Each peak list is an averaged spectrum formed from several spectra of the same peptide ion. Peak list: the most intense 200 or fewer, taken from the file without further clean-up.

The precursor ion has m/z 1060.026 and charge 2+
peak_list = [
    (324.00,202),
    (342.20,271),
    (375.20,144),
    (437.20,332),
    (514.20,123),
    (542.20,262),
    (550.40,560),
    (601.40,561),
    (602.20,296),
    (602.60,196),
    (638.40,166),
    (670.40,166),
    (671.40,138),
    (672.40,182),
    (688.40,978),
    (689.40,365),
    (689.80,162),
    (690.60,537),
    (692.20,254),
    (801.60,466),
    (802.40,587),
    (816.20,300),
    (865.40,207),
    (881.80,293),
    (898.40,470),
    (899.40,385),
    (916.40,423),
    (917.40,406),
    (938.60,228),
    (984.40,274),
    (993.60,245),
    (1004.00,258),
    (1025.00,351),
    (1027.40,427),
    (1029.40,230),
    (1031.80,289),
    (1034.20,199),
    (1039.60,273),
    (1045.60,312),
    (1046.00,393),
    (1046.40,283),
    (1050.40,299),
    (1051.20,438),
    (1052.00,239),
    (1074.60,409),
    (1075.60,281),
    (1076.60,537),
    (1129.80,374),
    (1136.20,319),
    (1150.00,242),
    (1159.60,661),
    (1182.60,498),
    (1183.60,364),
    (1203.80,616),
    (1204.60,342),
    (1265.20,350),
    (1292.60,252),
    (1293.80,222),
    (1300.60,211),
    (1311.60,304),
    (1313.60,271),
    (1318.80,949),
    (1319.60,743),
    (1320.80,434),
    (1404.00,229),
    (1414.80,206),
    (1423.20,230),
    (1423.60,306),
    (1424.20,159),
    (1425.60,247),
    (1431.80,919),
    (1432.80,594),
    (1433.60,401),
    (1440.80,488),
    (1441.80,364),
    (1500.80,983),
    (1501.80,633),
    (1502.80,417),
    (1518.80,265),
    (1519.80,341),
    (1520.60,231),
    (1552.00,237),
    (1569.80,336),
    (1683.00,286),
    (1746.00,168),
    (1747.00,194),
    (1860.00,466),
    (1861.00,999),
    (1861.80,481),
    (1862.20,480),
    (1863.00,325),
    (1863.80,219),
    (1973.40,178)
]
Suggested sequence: Q(-17.03)LVILEEEHEDISPEDLK
Certainty: 99%
PTMs: cyclisation to pyroglutamate on Q1; Formula: C93H147N21O35; Calculated mass: 2118.0368 Da; Explained intensity: 41%; Bonds covered: 12 of 17; Residues the ladder does not order: Q1-I4, P14-E15, L17-K18
What each peak is: y(3) at 375.20; y(5) at 601.40; y(6) at 688.40; y(7) at 801.60; y(8) at 916.40; y(9) at 1045.60; y(10) at 1182.60; y(11) at 1311.60; y(12) at 1440.80; y(13) at 1569.80; y(14) at 1683.00; b(4) at 437.20; b(5) at 550.40; b(9) at 1074.60; b(10) at 1203.80; b(11) at 1318.80; b(12) at 1431.80; b(13) at 1518.80; b(16) at 1860.00; y(6)-H2O at 670.40; b(11)-H2O at 1300.60; b(12)-NH3 at 1414.80; b(13)-H2O at 1500.80; prec-H2O^2 at 1051.20; y(6) iso1 at 689.40; b(9) iso1 at 1075.60; y(10) iso1 at 1183.60; b(12) iso1 at 1432.80; y(12) iso1 at 1441.80; b(13)-H2O iso1 at 1501.80

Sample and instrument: The sample material stems from Danio rerio. Precursors were fragmented using CID. Fragments were measured at unit resolution, so match them within 0.5 m/z.